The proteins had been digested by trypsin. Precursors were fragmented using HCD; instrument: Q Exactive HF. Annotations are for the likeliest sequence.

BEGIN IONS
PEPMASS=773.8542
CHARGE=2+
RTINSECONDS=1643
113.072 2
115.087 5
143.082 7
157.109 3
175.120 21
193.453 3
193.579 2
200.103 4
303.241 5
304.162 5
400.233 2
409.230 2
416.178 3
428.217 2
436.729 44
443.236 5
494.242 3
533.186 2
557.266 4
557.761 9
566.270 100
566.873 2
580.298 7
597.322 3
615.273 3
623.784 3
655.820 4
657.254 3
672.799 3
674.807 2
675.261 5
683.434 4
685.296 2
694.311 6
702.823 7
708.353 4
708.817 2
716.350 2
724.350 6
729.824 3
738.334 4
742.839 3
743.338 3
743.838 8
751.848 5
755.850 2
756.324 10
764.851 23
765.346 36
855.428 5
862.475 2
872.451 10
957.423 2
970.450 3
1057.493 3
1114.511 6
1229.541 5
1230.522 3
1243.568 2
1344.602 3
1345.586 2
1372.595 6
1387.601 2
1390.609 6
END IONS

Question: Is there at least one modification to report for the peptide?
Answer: No modifications to list.

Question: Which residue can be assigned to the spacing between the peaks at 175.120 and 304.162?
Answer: The interval measures 129.042 and matches glutamate (E), residue mass 129.043.

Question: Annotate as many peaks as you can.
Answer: 115.087 is a2 | 143.082 is b2 | 157.109 is y1-H2O | 175.120 is y1 | 200.103 is b3 | 304.162 is y2 | 416.178 is b5 | 443.236 is y3-NH3 | 494.242 is y7 2+ | 557.266 is y9-H2O 2+ | 557.761 is y9-NH3 2+ | 566.270 is y9 2+ | 580.298 is y4-NH3 | 597.322 is y4 | 615.273 is y10-NH3 2+ | 623.784 is y10 2+ | 657.254 is b8-H2O | 675.261 is b8 | 694.311 is y12-NH3 2+ | 702.823 is y12 2+ | 708.353 is y5-NH3 | 729.824 is y13-NH3 2+ | 738.334 is y13 2+ | 764.851 is precursor-H2O 2+ | 765.346 is precursor-NH3 2+ | 855.428 is y6-NH3 | 872.451 is y6 | 970.450 is y7-NH3 | 1057.493 is y8-NH3 | 1114.511 is y9-NH3 | 1229.541 is y10-NH3 | 1344.602 is a13 | 1372.595 is b13 | 1387.601 is y12-NH3

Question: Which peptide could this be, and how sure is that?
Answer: AAGTDGSDFQHRER - 0.99

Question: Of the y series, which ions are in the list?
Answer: y1, y2, y4, y6, y7, y9, y10, y12 and y13.